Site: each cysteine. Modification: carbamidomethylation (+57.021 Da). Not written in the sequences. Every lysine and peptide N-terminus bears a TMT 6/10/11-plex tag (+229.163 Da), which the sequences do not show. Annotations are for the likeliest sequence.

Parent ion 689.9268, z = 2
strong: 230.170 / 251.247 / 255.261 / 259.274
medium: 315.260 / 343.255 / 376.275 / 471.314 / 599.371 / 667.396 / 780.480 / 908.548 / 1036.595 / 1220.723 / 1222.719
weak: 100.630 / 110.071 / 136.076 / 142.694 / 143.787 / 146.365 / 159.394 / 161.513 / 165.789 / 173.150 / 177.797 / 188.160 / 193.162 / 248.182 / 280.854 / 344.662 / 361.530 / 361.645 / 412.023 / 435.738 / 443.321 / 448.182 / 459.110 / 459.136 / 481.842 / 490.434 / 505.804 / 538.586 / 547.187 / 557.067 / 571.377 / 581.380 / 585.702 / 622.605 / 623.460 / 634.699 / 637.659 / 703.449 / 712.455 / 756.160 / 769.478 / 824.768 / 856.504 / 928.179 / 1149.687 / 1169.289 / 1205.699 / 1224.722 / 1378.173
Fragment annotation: 376.275 y1, 667.396 y4, 780.480 y5, 908.548 y6, 1036.595 y7, 343.255 b1, 471.314 b2, 599.371 b3, 712.455 b4, 769.478 b5, 856.504 b6, 315.260 a1, 443.321 a2, 571.377 a3, 230.170 whole tag
Shortlist:
1. LQQIGSFK - 99%
PTMs: only the fixed ones
Elemental formula: C58[13C]8H109N13[15N]2O16
Monoisotopic mass: 1377.8386 Da
Precursor mass error: +0.3 ppm
Organism: Mytilus galloprovincialis
Order taken from the database: none

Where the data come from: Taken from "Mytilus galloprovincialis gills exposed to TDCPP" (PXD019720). The biological material was derived from Mytilus galloprovincialis. Proteins were proteolysed with trypsin. The instrument was LTQ Orbitrap Elite.